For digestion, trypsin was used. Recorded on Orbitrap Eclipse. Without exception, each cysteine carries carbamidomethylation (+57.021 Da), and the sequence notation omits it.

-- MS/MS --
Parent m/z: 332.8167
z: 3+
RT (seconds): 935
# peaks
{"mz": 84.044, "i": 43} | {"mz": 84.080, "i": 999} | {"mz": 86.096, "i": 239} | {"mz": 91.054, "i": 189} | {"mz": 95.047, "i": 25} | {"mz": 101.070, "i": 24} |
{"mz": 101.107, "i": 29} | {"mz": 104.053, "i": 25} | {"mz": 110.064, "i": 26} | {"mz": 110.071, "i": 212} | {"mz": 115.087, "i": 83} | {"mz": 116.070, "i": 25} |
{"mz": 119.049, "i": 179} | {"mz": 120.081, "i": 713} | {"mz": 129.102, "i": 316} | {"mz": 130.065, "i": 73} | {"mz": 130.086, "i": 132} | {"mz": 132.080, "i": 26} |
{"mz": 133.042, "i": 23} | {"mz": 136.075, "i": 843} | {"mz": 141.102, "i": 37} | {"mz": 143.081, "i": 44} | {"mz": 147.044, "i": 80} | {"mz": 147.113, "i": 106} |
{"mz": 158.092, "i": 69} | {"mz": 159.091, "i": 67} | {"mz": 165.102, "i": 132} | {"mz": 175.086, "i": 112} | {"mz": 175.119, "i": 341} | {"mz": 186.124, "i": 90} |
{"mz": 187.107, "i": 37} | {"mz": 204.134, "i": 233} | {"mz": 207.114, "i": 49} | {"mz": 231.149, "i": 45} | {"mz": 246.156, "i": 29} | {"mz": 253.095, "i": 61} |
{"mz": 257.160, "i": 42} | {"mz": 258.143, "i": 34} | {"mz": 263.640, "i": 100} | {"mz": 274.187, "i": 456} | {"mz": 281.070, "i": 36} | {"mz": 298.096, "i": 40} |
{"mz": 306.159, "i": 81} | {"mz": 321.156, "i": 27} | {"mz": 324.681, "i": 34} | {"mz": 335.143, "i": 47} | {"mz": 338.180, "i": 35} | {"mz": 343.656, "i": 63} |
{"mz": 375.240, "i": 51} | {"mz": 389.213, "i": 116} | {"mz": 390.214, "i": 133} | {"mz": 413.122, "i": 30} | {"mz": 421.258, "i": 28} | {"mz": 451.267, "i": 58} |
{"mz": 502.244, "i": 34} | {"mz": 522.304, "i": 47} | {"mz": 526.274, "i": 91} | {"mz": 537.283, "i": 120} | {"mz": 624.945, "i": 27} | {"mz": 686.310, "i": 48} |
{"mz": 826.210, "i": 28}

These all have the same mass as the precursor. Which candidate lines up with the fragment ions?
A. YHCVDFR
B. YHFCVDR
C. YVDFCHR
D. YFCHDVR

Answer: D

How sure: 99%
Ion assignments:
| m/z | ion |
|---|---|
| 136.075 | immonium Y |
| 120.081 | immonium F |
| 274.187 | y2 |
| 175.119 | y1 |
| 110.071 | immonium H |
| 389.213 | y3 |
| 263.640 | y4^2 |
| 526.274 | y4 |
| 158.092 | y1-NH3 |
| 343.656 | y5^2 |
| 253.095 | int. HD |
| 686.310 | y5 |
| 335.143 | y5-NH3^2 |
| 257.160 | y2-NH3 |
| 298.096 | int. CH |
| 413.122 | int. CHD |
| 133.042 | immonium C(cam) |